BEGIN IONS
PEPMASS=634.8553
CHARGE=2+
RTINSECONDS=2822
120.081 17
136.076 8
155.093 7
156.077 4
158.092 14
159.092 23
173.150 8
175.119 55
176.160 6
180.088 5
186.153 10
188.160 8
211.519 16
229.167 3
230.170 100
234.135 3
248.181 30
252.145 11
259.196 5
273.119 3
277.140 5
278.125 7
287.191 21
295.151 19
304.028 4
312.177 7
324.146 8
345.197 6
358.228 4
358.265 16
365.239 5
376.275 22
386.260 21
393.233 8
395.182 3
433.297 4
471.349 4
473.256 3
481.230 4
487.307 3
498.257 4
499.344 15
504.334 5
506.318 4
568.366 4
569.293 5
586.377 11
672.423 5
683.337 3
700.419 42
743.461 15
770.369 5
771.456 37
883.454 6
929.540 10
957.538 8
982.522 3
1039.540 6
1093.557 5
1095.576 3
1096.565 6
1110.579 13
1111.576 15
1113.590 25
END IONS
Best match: [TMT6plex]-GVLSNAWHR
Confidence: very high
PTMs: a TMT 6/10/11-plex tag on the N-terminus
Molecular formula: C54[13C]4H90N17[15N]O14
Calculated monoisotopic mass: 1267.6988 Da
From protein: Sulfite oxidase, mitochondrial (Suox, Q8R086)
Organism: Mus musculus
Measured neutral mass: 1267.696 Da
Residues the ladder does not order: none
Fragment annotation: [(158.092, "y1-NH3"), (159.092, "imm(W)"), (175.119, "y1"), (230.170, "intact tag"), (259.196, "a1"), (273.119, "internal-SNA"), (287.191, "b1"), (295.151, "y2-NH3"), (312.177, "y2"), (324.146, "internal-WH"), (358.265, "a2"), (386.260, "b2"), (395.182, "internal-AWH"), (471.349, "a3"), (481.230, "y3-NH3"), (498.257, "y3"), (499.344, "b3"), (568.366, "b4-H2O"), (569.293, "y4"), (586.377, "b4"), (672.423, "a5"), (683.337, "y5"), (700.419, "b5"), (743.461, "a6"), (770.369, "y6"), (771.456, "b6"), (883.454, "y7"), (929.540, "a7"), (957.538, "b7"), (982.522, "y8")]

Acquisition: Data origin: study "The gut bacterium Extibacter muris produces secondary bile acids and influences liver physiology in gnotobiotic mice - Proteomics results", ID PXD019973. The biological source of the sample is Mus musculus. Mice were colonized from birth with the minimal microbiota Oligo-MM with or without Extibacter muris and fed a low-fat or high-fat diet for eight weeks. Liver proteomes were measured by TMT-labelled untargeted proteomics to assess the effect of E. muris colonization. The sample: material: liver. Digestion of the proteins employed trypsin. Instrument for these spectra: Q Exactive HF.